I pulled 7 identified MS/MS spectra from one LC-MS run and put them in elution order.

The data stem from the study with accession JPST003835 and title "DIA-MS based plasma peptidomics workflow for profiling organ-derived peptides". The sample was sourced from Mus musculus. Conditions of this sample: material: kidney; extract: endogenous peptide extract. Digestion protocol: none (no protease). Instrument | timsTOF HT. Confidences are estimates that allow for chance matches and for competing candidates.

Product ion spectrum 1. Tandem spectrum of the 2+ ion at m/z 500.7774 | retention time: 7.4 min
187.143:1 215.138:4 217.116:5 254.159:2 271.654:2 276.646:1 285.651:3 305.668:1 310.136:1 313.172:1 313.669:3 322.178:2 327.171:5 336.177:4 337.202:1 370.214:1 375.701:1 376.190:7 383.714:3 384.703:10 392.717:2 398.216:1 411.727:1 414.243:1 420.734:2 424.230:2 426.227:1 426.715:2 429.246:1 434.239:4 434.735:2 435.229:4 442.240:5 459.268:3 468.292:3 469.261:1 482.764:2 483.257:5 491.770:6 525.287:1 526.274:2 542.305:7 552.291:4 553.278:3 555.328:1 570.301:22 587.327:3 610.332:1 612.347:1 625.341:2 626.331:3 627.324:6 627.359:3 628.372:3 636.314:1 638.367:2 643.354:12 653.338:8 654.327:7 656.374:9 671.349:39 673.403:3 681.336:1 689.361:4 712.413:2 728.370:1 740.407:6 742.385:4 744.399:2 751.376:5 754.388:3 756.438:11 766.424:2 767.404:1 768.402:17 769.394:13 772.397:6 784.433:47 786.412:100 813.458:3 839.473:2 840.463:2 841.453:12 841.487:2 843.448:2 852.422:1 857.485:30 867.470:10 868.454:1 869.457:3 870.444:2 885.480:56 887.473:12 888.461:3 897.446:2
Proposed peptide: LTPRSTQTP - 99%
Calculated mass: 999.5349 Da
Precursor mass error: +5.3 ppm
Bonds covered: 8 of 8
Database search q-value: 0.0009
Protein: N-acyl-aromatic-L-amino acid amidohydrolase (carboxylate-forming) (Acy3, Q91XE4)
Explained peaks:
* 786.41 = y7
* 885.48 = b8
* 784.43 = b7
* 671.35 = y6-H2O
* 857.49 = a8
* 570.30 = int(PRSTQ)
* 768.40 = y7-H2O
* 769.39 = y7-NH3
* 887.47 = y8
* 756.44 = a7
* 384.70 = y7-H2O++
* 867.47 = b8-H2O
* 656.37 = b6
* 491.77 = prec-H2O++
* 217.12 = y2
* 442.24 = int(TPRS)
* 327.17 = y3-H2O
* 689.36 = y6
* 215.14 = b2
* 435.23 = y8-H2O++
* 434.24 = b8-H2O++
* 336.18 = y6-H2O++
* 869.46 = y8-H2O
* 383.71 = b7-H2O++
* 468.29 = b4
* 766.42 = b7-H2O
* 638.37 = b6-H2O
* 870.44 = y8-NH3
* 392.72 = b7++
* 434.74 = b8-NH3++
* 555.33 = b5
* 187.14 = a2
* 868.45 = b8-NH3
* 767.40 = b7-NH3

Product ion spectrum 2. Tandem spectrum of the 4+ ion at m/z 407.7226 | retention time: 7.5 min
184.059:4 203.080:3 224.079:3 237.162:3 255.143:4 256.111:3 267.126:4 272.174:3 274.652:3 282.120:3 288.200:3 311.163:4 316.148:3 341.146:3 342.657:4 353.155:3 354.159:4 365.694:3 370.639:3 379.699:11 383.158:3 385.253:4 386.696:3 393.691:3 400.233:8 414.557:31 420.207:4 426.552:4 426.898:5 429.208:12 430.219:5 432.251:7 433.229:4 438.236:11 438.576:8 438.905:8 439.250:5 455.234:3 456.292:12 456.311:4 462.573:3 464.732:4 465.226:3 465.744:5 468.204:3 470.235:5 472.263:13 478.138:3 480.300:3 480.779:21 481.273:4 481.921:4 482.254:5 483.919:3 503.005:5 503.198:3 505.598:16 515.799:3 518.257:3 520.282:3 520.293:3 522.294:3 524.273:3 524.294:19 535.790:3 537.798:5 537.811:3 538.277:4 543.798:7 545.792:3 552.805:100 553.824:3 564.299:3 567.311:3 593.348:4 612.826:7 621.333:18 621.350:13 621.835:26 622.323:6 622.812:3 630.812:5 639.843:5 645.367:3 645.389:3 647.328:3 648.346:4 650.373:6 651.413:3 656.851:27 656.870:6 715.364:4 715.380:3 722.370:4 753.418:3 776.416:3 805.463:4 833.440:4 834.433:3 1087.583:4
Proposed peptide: LAMAHGSPGRGHAIPR - 99%
Calculated mass: 1626.8525 Da
Precursor mass error: +5.4 ppm
Bonds covered: 13 of 15
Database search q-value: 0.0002
Protein: Retinol dehydrogenase 13 (Rdh13, Q8CEE7)
Explained peaks:
* 552.81 = y11++
* 414.56 = y12+++
* 656.85 = y13++
* 621.84 = y12++ 13C
* 480.78 = y9++
* 524.29 = y10++
* 621.33 = y12++
* 505.60 = y15+++
* 472.26 = y9-NH3++
* 456.29 = y4
* 438.24 = y13+++
* 543.80 = y11-H2O++
* 432.25 = y8++
* 612.83 = y12-NH3++
* 650.37 = y6
* 482.25 = y14+++ 13C
* 722.37 = y14++
* 1087.58 = y11-NH3
* 481.92 = y14+++
* 255.14 = y2-NH3
* 385.25 = y3
* 593.35 = y5
* 648.35 = y13-NH3++
* 353.16 = int(AHGS)
* 518.26 = b11++
* 282.12 = int(HGS)
* 272.17 = y2
* 524.27 = b5

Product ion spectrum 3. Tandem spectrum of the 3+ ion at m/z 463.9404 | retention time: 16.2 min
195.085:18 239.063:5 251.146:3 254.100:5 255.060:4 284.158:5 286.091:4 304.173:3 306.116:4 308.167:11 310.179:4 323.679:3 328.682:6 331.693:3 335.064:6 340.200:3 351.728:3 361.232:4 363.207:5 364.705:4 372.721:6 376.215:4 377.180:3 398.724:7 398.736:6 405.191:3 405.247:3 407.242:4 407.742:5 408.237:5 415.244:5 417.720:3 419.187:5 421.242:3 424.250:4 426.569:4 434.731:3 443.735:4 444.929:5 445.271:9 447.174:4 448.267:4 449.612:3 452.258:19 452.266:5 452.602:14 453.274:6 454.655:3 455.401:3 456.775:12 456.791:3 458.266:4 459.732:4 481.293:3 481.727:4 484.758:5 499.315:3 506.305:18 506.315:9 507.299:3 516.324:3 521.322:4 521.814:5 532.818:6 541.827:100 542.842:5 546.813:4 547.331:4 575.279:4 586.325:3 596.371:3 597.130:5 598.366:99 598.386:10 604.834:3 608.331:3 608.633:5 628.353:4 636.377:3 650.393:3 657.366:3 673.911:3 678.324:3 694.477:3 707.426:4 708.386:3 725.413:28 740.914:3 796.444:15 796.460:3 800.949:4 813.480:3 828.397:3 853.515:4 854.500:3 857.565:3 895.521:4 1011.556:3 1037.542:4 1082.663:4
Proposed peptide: GHLAVVAPRLNSR - 90%
Calculated mass: 1388.8001 Da
Precursor mass error: -0.5 ppm
Bonds covered: 5 of 12
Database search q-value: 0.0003
Protein: Unconventional myosin-Ic (Myo1c, Q9WTI7)
Explained peaks:
* 541.83 = y10++
* 598.37 = y11++
* 725.41 = y6-NH3
* 195.09 = b2
* 506.31 = y9++
* 796.44 = y7-NH3
* 456.78 = y8++
* 308.17 = b3
* 398.72 = y7-NH3++
* 532.82 = y10-H2O++
* 363.21 = y6-NH3++
* 407.24 = y7++
* 448.27 = y8-NH3++
* 895.52 = y8-NH3
* 458.27 = prec-NH3+++
* 1082.66 = y10
* 628.35 = y5-NH3
* 813.48 = y7
* 481.29 = int(PRLN)

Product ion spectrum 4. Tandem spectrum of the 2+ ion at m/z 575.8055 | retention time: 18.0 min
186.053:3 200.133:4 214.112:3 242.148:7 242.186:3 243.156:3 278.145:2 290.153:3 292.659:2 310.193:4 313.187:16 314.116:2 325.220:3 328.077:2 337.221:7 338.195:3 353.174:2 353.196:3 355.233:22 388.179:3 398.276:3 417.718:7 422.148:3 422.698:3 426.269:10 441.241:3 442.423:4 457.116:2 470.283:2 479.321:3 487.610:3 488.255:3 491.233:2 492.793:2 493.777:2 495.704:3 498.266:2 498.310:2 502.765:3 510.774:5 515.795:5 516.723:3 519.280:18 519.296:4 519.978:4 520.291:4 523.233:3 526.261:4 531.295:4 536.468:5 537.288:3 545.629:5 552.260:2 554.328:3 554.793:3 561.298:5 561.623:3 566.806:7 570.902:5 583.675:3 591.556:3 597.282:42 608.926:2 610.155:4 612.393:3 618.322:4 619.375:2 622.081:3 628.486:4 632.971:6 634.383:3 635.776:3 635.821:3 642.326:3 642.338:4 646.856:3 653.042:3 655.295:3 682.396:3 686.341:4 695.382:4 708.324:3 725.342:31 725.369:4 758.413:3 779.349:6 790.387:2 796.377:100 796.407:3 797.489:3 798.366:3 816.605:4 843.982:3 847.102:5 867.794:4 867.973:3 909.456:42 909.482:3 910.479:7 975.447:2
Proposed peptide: [+42.0106]-AKIAQGAMYR - 99%
Calculated mass: 1149.5965 Da
Precursor mass error: -0.0 ppm
Bonds covered: 6 of 9
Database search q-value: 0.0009
Explained peaks:
* 796.38 = y7
* 597.28 = y5
* 909.46 = y8
* 725.34 = y6
* 355.23 = b3
* 519.28 = y9++
* 313.19 = int(IAQ)
* 426.27 = b4
* 337.22 = b3-H2O
* 242.15 = b2
* 566.81 = prec-H2O++
* 779.35 = y7-NH3
* 510.77 = y9-NH3++
* 796.41 = b8-NH3
* 554.33 = b5
* 523.23 = y4-NH3
* 708.32 = y6-NH3
* 682.40 = b7
* 398.28 = a4
* 242.19 = int(KI)

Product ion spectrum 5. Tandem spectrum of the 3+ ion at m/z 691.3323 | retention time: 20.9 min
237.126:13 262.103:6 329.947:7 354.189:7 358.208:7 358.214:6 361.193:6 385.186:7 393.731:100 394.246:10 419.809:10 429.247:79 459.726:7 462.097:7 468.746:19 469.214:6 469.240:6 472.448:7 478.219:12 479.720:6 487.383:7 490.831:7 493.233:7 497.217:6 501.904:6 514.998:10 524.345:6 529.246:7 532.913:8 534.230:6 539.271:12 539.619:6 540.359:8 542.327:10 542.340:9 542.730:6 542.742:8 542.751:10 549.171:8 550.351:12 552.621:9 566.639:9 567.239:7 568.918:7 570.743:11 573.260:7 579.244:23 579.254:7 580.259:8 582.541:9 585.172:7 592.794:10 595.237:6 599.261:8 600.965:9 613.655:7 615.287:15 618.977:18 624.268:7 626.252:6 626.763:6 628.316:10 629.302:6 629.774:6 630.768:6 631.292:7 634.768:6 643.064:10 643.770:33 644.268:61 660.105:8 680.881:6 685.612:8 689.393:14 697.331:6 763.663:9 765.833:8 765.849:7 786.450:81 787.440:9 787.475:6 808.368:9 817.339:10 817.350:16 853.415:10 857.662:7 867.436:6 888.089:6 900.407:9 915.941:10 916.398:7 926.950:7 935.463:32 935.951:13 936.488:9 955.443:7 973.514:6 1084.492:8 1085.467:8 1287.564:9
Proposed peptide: SDPGPHPEPGEGEPFIPKGQ - 90%
Calculated mass: 2070.9647 Da
Precursor mass error: +5.0 ppm
Bonds covered: 7 of 19
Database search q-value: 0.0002
Protein: Sodium/hydrogen exchanger 1 (Slc9a1, Q61165)
Explained peaks:
* 393.73 = y7++
* 786.45 = y7
* 429.25 = y4
* 643.77 = b13++
* 935.46 = y18++
* 579.24 = b12++
* 817.35 = b8
* 615.29 = int(PGPHPE)
* 689.39 = y6
* 542.33 = y5
* 628.32 = y12++
* 765.83 = b15++
* 926.95 = y18-NH3++
* 567.24 = int(PEPGEG)
* 634.77 = b13-H2O++
* 358.21 = int(PFI)

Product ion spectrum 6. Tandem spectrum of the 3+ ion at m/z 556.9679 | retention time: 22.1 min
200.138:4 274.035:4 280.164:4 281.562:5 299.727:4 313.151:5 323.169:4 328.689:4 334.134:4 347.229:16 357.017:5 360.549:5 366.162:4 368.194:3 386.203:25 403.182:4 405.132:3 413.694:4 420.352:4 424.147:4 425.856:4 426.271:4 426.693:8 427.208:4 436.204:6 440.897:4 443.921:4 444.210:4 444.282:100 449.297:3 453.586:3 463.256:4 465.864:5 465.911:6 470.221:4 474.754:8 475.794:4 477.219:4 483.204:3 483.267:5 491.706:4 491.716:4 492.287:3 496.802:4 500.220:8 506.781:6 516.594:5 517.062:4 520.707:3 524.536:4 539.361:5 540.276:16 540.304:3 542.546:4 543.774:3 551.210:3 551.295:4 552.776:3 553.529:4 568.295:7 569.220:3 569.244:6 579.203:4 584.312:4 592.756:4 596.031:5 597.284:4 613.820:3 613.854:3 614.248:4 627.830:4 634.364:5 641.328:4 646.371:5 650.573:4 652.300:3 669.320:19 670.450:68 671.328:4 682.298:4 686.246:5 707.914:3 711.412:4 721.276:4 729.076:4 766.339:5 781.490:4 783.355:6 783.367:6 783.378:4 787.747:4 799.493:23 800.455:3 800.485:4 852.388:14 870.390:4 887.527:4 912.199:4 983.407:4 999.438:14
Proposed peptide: KQEPGENSEILPSLK - 99%
Calculated mass: 1667.8730 Da
Precursor mass error: +5.3 ppm
Bonds covered: 8 of 14
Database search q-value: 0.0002
Protein: Glutathione peroxidase 3 (Gpx3, P46412)
Explained peaks:
* 444.28 = y4
* 670.45 = y6
* 386.20 = b3
* 799.49 = y7
* 669.32 = b6
* 540.28 = b5
* 347.23 = y3
* 999.44 = b9
* 852.39 = b8-H2O
* 500.22 = b9++
* 426.69 = b8-H2O++
* 783.37 = b7
* 539.36 = y5-H2O
* 766.34 = b7-NH3
* 444.21 = int(NSEI)
* 491.71 = b9-NH3++
* 426.27 = y4-H2O
* 551.30 = prec-NH3+++
* 641.33 = a6
* 870.39 = b8
* 368.19 = b3-H2O
* 652.30 = b6-NH3

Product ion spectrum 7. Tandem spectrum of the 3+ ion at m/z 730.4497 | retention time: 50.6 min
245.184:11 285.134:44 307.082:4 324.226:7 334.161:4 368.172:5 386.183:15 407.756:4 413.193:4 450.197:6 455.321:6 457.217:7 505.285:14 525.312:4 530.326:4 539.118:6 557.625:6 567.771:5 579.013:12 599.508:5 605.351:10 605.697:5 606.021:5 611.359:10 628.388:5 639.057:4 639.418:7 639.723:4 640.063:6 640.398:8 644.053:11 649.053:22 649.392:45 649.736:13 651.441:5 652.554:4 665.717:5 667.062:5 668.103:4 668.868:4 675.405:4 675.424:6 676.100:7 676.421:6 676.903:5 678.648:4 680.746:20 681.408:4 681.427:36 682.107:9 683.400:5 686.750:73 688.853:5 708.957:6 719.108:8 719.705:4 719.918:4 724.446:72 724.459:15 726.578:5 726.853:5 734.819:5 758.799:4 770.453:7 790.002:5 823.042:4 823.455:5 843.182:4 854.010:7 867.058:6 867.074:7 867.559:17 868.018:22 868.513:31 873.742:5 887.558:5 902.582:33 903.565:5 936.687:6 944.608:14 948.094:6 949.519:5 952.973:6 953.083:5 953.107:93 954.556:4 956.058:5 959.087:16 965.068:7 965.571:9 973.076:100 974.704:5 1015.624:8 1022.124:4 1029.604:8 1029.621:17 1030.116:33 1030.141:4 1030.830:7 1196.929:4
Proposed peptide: FHTAPVRSLFLLRPVPILL - 90%
Calculated mass: 2188.3249 Da
Precursor mass error: +1.1 ppm
Bonds covered: 9 of 18
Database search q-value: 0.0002
Protein: Phosphatidylserine decarboxylase proenzyme, mitochondrial (Pisd, Q8BSF4)
Explained peaks:
* 973.08 = b17++
* 953.11 = y17++
* 724.45 = prec-H2O+++
* 285.13 = b2
* 681.43 = y18+++
* 1030.12 = b18++ 13C
* 902.58 = y16++
* 868.51 = b15++ 13C
* 868.02 = b15++
* 1029.62 = b18++
* 386.18 = b3
* 944.61 = y17-NH3++
* 505.29 = b9++
* 245.18 = y2
* 324.23 = int(PIL)
* 457.22 = b4
* 867.06 = y15++
* 455.32 = y4
* 368.17 = b3-H2O
* 651.44 = y6